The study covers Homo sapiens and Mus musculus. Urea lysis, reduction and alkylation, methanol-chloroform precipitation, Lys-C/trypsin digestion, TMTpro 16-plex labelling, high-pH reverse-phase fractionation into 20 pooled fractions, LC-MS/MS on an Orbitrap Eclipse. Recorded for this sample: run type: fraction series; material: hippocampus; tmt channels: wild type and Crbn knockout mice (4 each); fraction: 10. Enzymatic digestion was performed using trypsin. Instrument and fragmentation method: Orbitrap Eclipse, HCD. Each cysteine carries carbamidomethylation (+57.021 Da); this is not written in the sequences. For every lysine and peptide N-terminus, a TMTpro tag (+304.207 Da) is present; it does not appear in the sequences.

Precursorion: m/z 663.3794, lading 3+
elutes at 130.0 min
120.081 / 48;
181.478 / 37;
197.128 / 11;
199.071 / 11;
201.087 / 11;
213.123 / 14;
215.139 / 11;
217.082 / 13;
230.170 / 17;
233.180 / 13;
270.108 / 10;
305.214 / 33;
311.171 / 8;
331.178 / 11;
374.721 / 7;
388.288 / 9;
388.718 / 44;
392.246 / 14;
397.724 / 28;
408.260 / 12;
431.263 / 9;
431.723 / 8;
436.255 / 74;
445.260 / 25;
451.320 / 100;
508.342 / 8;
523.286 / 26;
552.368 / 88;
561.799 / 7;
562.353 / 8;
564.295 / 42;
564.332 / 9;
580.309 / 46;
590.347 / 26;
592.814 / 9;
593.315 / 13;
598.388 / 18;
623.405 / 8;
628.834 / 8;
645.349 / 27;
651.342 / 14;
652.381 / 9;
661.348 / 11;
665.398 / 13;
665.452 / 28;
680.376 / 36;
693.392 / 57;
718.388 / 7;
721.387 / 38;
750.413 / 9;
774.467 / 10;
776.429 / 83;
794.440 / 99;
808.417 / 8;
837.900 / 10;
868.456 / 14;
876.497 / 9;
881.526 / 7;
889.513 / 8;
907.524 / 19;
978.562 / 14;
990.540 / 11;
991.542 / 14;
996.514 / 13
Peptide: SMGLTLAESELTK [firm]
Modifications: only the fixed ones
Error: +0.4 ppm
Share of listed intensity explained: 47%
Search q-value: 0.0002
Residues whose order the peaks leave open: S9-E10
Fragment ions:
451.320 → y1
552.368 → y2
665.452 → y3
881.526 → y5
392.246 → b1
523.286 → b2
580.309 → b3
693.392 → b4
794.440 → b5
907.524 → b6
978.562 → b7
776.429 → b5-H2O
889.513 → b6-H2O
665.398 → a4
197.128 → int(LT-H2O)
199.071 → int(ES-H2O)
201.087 → int(AE)
215.139 → int(LT)
217.082 → int(ES)
305.214 → tag ion